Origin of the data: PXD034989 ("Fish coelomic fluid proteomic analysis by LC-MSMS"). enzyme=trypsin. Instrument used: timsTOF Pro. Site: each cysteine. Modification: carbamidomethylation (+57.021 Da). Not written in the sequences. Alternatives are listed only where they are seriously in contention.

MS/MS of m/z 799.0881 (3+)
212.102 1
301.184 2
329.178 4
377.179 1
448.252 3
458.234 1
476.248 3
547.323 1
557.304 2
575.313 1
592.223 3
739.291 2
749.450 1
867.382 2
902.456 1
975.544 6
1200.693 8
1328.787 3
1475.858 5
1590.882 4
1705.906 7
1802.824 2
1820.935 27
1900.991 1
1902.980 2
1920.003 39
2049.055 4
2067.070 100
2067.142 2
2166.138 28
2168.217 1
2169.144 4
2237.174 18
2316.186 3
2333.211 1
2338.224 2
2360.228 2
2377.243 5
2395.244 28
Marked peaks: y6 = 749.450 | y8 = 975.544 | y10 = 1200.693 | y11 = 1328.787 | y12 = 1475.858 | y13 = 1590.882 | y14 = 1705.906 | y15 = 1820.935 | y16 = 1920.003 | y17 = 2067.070 | y18 = 2166.138 | y19 = 2237.174 | y20 = 2338.224 | b4 = 329.178 | b5 = 476.248 | b6 = 575.313 | y15-NH3++ = 902.456 | y16-NH3 = 1902.980 | y17-H2O = 2049.055 | b3-H2O = 212.102 | b5-H2O = 458.234 | b6-H2O = 557.304 | a4 = 301.184 | a5 = 448.252 | a6 = 547.323 | precursor = 2395.244
Top hit: GTAVFVDDDFKPKPEFLQTLK
Chance of being right: 99%
Theoretical neutral mass: 2394.2471 Da; Precursor error: -1.9 ppm; Intensity explained: 91%; Bonds covered: 13 of 20